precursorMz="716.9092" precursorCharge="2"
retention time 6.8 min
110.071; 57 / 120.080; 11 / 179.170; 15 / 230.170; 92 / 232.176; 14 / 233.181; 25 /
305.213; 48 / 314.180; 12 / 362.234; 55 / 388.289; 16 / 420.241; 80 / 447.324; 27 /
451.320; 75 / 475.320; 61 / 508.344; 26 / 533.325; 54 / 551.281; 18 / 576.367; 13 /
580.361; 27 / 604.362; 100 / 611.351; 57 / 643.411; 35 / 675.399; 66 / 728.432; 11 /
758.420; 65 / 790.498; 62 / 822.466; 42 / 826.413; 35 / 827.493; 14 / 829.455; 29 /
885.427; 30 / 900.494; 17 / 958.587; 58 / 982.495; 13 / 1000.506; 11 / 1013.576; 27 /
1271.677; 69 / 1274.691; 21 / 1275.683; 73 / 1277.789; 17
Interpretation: [TMTpro]-DLAAFC[Carbamidomethyl]K[TMTpro]
Estimated confidence: almost certain, 99%
Alternatives: n/a
Formula: C52[13C]14H107N11[15N]4O17S
Error: -0.2 ppm
Matched intensity: 44%
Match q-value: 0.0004
Taxon: Homo sapiens
Assigned peaks: b3 604.362, b1 420.241, y1 451.320, b4 675.399, y3 758.420, y2 611.351, b2 533.325, whole tag 305.213, b5 822.466, y4 829.455, y6 1013.576, y5 900.494, b6 982.495, a3 576.367, immonium F 120.080

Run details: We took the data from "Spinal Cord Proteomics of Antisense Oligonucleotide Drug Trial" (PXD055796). The sample is from Homo sapiens. Conditions of this sample: run type: fraction series; material: spinal cord tissue; extract: high-pH reversed-phase peptide fraction; fraction: 05. Proteins were cut into peptides with trypsin. Instrument and fragmentation method: Orbitrap Astral, HCD.